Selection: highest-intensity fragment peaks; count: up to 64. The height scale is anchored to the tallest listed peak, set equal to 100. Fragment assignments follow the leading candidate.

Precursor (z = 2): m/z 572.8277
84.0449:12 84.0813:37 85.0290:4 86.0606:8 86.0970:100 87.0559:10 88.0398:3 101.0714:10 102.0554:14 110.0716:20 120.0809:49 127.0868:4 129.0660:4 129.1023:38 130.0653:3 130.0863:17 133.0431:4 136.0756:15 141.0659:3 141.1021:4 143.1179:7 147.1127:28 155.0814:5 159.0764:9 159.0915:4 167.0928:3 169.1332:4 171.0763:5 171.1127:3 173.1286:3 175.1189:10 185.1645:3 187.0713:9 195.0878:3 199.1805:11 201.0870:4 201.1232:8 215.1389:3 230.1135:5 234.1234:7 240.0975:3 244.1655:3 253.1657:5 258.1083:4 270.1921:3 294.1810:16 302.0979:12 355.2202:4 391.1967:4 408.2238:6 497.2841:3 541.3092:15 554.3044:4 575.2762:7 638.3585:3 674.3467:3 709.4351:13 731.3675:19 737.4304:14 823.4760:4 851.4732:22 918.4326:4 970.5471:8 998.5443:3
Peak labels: y1+ +K 147.1127; y2+ +F 294.1810; y3+ +N 408.2238; b2+ +LR 270.1921; b4+ +VD[+57.0215] 541.3092; b5+ +P 638.3585; b6+ +V 737.4304; b7+ +N 851.4732; b8+ +F 998.5443; y1-H2O+ 129.1023; y1-NH3+ 130.0863; y3-NH3+ 391.1967; b2-NH3+ 253.1657; a6+ 709.4351; a7+ 823.4760; a8+ 970.5471; immonium K-NH3 84.0813; immonium L/I 86.0970; immonium N 87.0559; immonium F 120.0809
Putative peptide: LRVD[+57.0215]PVNFK
Posterior probability: 70%
Close rivals: none close
Measured neutral mass: 1143.641 Da

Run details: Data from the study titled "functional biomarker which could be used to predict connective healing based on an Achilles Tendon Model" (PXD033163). Sample source (organism): Homo sapiens. Experimental condition: material: Achilles tendon biopsy; clinical group: acute Achilles tendon rupture; method: C18 nanoLC, Q Exactive HF, data-dependent HCD. Proteins were cut into peptides with trypsin. Fragmentation used: HCD.